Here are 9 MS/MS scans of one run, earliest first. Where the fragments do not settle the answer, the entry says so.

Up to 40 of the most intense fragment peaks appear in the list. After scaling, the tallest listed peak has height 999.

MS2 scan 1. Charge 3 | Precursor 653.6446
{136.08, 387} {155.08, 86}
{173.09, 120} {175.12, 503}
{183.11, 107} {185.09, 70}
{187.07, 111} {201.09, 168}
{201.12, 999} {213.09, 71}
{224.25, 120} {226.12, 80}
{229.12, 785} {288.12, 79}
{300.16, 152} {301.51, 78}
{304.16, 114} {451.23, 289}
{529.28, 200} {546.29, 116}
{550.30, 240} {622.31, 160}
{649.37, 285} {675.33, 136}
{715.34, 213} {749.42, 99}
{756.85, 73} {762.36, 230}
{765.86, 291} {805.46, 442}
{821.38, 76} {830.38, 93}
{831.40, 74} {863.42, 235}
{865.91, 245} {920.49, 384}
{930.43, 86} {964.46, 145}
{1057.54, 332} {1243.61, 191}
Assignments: 175.12 y1, 304.16 y2, 546.29 y4, 675.33 y5, 762.36 y6, 863.42 y7, 964.46 y8, 831.40 b9, 226.12 b2-18, 136.08 Imm-Y
Top candidate: DKGAMTVGAYTTSEEIER picked at isotope +1
P(correct): 0.90

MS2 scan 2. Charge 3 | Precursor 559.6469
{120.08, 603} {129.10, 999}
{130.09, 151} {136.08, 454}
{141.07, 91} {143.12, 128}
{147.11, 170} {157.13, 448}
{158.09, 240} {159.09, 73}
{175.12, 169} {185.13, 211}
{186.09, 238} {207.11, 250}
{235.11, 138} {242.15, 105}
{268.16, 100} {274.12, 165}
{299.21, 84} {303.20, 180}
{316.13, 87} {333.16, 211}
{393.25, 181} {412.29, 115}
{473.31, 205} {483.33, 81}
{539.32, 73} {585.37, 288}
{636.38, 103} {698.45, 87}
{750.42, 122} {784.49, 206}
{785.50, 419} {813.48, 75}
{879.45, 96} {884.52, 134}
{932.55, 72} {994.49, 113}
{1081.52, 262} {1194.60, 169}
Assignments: 147.11 y1, 303.20 y3, 473.31 y5, 636.38 y6, 750.42 y7, 879.45 y8, 994.49 y9, 1081.52 y10, 1194.60 y11, 185.13 b2, 242.15 b3, 483.33 b5, 129.10 y1-18, 130.09 y1-17, 157.13 a2, 299.21 GLK internal, 412.29 GLKL internal, 136.08 Imm-Y
Top candidate: LAGLKLSN(+0.98)ENYGIGVK
P(correct): 0.98

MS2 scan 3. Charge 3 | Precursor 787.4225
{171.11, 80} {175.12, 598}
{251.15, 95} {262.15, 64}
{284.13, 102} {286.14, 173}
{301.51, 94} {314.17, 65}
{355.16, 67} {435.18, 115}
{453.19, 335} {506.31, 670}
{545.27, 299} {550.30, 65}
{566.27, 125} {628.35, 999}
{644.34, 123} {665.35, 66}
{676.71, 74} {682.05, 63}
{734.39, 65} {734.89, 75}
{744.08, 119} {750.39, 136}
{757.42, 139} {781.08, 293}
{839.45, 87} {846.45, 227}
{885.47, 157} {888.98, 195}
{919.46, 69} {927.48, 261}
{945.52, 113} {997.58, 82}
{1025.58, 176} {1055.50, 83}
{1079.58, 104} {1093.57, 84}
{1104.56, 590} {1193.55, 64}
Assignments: 175.12 y1, 506.31 y4, 846.45 y7, 550.30 y9^2+, 628.35 y11^2+, 734.39 y13^2+, 682.05 y18^3+, 744.08 y19^3+, 453.19 b3, 566.27 b4, 665.35 b5, 1104.56 b9, 757.42 b13^2+, 927.48 b16^2+, 839.45 y15-17^2+, 888.98 y16-17^2+, 945.52 y17-17^2+, 435.18 b3-18, 781.08 precursor-18^3+, 171.11 VA internal, 251.15 HL internal, 734.89 y13^2+ iso1
Top candidate: EWHLVARPN(+0.98)GVPRPQDFALR picked at isotope +1
P(correct): 0.90

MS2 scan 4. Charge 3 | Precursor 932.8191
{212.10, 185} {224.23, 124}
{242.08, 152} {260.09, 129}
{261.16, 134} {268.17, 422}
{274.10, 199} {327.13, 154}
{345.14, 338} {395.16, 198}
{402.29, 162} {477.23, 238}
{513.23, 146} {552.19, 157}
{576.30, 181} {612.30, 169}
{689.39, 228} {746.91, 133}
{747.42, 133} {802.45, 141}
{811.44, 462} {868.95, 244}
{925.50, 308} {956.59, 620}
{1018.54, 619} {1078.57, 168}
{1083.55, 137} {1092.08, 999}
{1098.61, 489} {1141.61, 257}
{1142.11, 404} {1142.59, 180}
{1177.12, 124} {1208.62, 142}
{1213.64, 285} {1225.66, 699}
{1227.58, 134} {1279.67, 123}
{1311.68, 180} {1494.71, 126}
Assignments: 402.29 y3, 956.59 y8, 746.91 y13^2+, 811.44 y14^2+, 868.95 y15^2+, 925.50 y16^2+, 1018.54 y17^2+, 1092.08 y18^2+, 1141.61 y19^2+, 1177.12 y20^2+, 1225.66 y21^2+, 1311.68 y23^2+, 345.14 b4, 513.23 b6, 612.30 b7, 802.45 y14-18^2+, 1083.55 y18-17^2+, 212.10 b3-18, 327.13 b4-18, 268.17 PAV internal, 274.10 TGD internal, 747.42 y13^2+ iso1, 1142.11 y19^2+ iso1
Top candidate: ATGDPAVFWLDEGRAHDAQLIEKVR picked at isotope +2
P(correct): 0.99

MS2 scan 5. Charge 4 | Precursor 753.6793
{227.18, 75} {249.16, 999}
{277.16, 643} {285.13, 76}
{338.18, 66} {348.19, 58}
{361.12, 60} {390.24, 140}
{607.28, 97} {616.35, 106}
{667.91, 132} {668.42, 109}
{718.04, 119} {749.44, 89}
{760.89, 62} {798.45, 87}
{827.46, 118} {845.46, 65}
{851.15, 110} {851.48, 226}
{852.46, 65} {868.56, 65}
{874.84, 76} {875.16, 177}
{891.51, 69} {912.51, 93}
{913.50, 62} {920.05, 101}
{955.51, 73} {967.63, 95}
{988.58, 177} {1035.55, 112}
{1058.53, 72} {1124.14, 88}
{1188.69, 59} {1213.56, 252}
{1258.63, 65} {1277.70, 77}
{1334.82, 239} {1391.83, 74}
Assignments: 868.56 y7, 967.63 y8, 1334.82 y12, 667.91 y12^2+, 920.05 y16^2+, 988.58 y17^2+, 749.44 y20^3+, 798.45 y21^3+, 827.46 y22^3+, 851.15 y23^3+, 912.51 y25^3+, 277.16 b2, 390.24 b3, 249.16 a2, 227.18 LL internal, 851.48 y23^3+ iso1
Top candidate: YLLAASFGNVHGVYK(+57.02)PGNVVLRPELLK
P(correct): 0.35

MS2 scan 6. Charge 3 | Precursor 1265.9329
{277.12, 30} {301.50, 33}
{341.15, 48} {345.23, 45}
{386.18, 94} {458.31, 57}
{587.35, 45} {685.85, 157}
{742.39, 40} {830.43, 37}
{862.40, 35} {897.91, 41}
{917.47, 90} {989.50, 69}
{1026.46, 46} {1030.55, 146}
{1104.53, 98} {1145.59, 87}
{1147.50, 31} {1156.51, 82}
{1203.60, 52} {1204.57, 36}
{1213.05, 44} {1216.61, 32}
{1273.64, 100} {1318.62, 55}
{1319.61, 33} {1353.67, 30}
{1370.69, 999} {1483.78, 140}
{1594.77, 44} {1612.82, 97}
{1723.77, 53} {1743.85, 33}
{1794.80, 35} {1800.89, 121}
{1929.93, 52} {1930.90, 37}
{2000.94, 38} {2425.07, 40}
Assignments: 345.23 y3, 458.31 y4, 587.35 y5, 830.43 y7, 917.47 y8, 1030.55 y9, 1145.59 y10, 1216.61 y11, 1273.64 y12, 1370.69 y13, 685.85 y13^2+, 1483.78 y14, 742.39 y14^2+, 1612.82 y15, 1743.85 y16, 1800.89 y17, 1929.93 y18, 2000.94 y19, 386.18 b3, 989.50 b9, 1104.53 b10, 1203.60 b11, 1318.62 b12, 1723.77 b15, 862.40 b15^2+, 1794.80 b16, 897.91 b16^2+, 1026.46 b19^2+, 1156.51 b21^2+, 2425.07 b22, 1213.05 b22^2+, 1353.67 y13-17, 1147.50 b21-18^2+, 277.12 EF internal, 341.15 PGAD internal
Top candidate: RNDKSTSTVDVDEFEAAEGMELPGADLSNEELAVR picked at isotope +1
P(correct): 0.99

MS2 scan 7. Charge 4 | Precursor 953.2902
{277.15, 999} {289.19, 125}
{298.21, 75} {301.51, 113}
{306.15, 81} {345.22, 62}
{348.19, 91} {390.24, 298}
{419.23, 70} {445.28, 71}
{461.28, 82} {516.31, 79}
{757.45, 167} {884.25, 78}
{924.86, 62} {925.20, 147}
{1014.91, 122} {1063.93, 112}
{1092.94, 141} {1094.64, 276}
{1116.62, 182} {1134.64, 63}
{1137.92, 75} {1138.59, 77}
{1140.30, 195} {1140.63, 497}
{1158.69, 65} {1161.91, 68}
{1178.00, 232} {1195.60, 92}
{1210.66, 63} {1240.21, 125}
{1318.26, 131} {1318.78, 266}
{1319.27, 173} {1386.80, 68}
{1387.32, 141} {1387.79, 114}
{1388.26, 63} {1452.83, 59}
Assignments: 289.19 y3, 445.28 y5, 516.31 y6, 757.45 y8, 1452.83 y14, 1094.64 y21^2+, 1158.69 y22^2+, 1240.21 y23^2+, 1318.26 y25^2+, 1386.80 y26^2+, 924.86 y26^3+, 1014.91 y29^3+, 1063.93 y30^3+, 1092.94 y31^3+, 1116.62 y32^3+, 1140.30 y33^3+, 1178.00 y34^3+, 277.15 b2, 390.24 b3, 461.28 b4, 298.21 LLA internal, 306.15 ASF internal, 925.20 y26^3+ iso1, 1140.63 y33^3+ iso1, 1387.32 y26^2+ iso1
Top candidate: YLLAASFGNVHGVYKPGNVVLRPELLKDLQAGVAAK picked at isotope +2
P(correct): 0.80
Lower-ranked matches: YLLAASFGN(+0.98)VHGVYKPGNVVLRPELLKDLQAGVAAK picked at isotope +1 [0.10]
The extra dalton could be deamidation or an isotope peak.

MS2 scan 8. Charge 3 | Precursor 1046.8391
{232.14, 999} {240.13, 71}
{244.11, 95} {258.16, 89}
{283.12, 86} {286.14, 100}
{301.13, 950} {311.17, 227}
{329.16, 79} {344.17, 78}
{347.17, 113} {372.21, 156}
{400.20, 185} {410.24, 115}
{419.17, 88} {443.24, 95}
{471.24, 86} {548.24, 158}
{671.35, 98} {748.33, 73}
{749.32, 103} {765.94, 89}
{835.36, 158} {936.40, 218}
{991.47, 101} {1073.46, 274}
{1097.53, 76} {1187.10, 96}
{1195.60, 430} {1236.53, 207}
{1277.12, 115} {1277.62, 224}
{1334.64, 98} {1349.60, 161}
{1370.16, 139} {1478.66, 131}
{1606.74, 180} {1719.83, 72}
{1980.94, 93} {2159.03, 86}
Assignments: 232.14 y2, 347.17 y3, 548.24 y5, 748.33 y7, 835.36 y8, 936.40 y9, 1073.46 y10, 1236.53 y11, 1349.60 y12, 1478.66 y13, 1606.74 y14, 1719.83 y15, 1980.94 y17, 1097.53 y19^2+, 1195.60 y21^2+, 1277.12 y22^2+, 1334.64 y23^2+, 1370.16 y24^2+, 301.13 b3, 400.20 b4, 471.24 b5, 749.32 b7, 329.16 y3-18, 283.12 b3-18, 1187.10 b21-18^2+, 443.24 a5, 244.11 GW internal, 286.14 VAD internal, 311.17 PVN internal, 410.24 PVNV internal, 671.35 PVNVNF internal, 1277.62 y22^2+ iso1
Top candidate: GGWVADYPVNVNFIKELYHTSAESNN(+0.98)GR
P(correct): 0.99

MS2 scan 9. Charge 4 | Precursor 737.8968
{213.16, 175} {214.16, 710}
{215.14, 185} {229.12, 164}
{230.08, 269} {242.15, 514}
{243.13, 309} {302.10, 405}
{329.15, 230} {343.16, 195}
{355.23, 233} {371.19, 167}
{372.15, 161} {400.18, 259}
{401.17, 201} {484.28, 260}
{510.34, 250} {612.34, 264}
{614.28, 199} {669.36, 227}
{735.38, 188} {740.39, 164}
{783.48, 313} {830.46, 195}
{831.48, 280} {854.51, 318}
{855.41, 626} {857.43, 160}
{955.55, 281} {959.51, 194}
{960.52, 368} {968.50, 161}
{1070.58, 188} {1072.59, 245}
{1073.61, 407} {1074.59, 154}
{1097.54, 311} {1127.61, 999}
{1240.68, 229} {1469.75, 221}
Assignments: 510.34 y4, 783.48 y7, 854.51 y8, 955.55 y9, 1070.58 y10, 1127.61 y11, 1240.68 y12, 1469.75 y14, 735.38 y14^2+, 242.15 b2, 355.23 b3, 484.28 b4, 612.34 b5, 669.36 b6, 740.39 b7, 855.41 b8, 968.50 b9, 1097.54 b10, 214.16 a2, 213.16 IV internal, 215.14 LE-28 internal, 229.12 DI internal, 230.08 ND internal, 243.13 LE internal, 329.15 VND internal, 343.16 NDL internal, 371.19 LEQ internal, 372.15 QGAD internal, 400.18 AVND internal
Top candidate: (+57.02)-ALLEQGADIEIVAVNDLGDTATTAHLLK
P(correct): 0.75

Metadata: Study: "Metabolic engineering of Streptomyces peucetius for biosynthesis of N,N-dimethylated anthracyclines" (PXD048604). In terms of species, the sample is from Streptomyces peucetius subsp. caesius. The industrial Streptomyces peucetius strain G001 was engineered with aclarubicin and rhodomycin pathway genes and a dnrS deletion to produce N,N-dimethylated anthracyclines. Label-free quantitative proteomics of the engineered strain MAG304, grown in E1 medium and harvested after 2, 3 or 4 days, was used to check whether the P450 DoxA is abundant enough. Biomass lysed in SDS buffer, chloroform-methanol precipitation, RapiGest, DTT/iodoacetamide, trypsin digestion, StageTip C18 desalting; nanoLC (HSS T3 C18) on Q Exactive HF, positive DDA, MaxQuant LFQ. Proteins were subjected to digestion with trypsin. Peptides were fragmented with HCD and the spectra were recorded on Q Exactive HF.